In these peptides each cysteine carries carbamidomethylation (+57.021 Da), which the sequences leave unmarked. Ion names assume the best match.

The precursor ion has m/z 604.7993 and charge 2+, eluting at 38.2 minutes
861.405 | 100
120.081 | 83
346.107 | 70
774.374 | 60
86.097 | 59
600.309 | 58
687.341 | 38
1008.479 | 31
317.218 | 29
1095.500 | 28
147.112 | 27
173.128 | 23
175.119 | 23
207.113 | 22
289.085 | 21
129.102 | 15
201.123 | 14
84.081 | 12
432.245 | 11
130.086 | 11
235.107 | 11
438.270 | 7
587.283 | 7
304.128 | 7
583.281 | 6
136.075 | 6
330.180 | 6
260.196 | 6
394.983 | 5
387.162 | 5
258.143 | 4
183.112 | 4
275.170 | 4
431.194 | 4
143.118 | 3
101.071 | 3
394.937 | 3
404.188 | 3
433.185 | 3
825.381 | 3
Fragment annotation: 175.119 = y1; 404.188 = y3; 600.309 = y5; 687.341 = y6; 774.374 = y7; 861.405 = y8; 1008.479 = y9; 1095.500 = y10; 201.123 = b2; 387.162 = y3-17; 583.281 = y5-17; 183.112 = b2-18; 330.180 = b3-18; 173.128 = a2; 207.113 = SF-28 internal; 235.107 = SF internal; 86.097 = imm. L/I; 120.081 = imm. F
Sequences that fit:
1. LSFSSSPVNDR	high
Modified residues: none; Elemental formula: C51H81N15O19; Calculated monoisotopic mass: 1207.5833 Da; Share of listed intensity explained: 69%; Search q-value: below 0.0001; Taxon: Schistosoma mansoni; Precursor neutral mass: 1207.584 Da; Order not shown by the fragments: P7-V8, N9-D10

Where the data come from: Species sampled: Schistosoma mansoni. Experimental condition: material: esophageal fragment; time: adult, 45 days after mouse infection. enzyme=trypsin.